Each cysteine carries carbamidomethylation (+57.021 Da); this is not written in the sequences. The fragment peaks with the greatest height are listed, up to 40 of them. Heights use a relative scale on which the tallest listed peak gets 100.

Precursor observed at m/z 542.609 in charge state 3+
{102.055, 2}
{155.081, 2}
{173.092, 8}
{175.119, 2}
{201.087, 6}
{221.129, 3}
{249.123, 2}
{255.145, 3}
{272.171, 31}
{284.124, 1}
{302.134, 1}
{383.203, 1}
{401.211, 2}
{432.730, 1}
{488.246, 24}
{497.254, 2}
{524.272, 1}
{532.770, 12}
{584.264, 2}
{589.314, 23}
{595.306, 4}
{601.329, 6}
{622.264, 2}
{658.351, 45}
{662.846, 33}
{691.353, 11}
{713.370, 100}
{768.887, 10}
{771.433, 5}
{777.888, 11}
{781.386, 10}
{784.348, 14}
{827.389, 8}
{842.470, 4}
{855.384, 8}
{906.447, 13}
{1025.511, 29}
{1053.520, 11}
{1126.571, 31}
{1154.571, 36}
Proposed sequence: AETFLAEALGLSEPR and a sodium ion in place of a proton (+21.982 Da), position not fixed by the fragments (high, 90%)
Assignments:
  102.055 immonium E
  173.092 a2+
  175.119 y1+
  201.087 b2+
  221.129 internal TF-CO
  249.123 internal TF
  255.145 y2-NH3+
  272.171 y2+
  284.124 b3-H2O+
  302.134 b3+
  383.203 y3-H2O+
  401.211 y3+
  488.246 y4+
  497.254 y9++
  532.770 y10++
  589.314 y11++
  601.329 y5+
  658.351 y6+
  662.846 y12++
  713.370 y13++
  768.887 y14-H2O++
  771.433 y7+
  777.888 y14++
  784.348 b7+
  827.389 a8+
  842.470 y8+
  855.384 b8+

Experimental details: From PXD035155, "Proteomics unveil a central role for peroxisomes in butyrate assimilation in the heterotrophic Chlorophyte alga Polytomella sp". The sample was obtained from Polytomella sp. SAG 198.80. Conditions of this sample: strain: SAG 198.80; material: cells; medium: HBP medium with butyrate (1 gC/L); time: exponential growth phase. Protein digestion was performed with trypsin. The mass spectrometer was Q Exactive HF.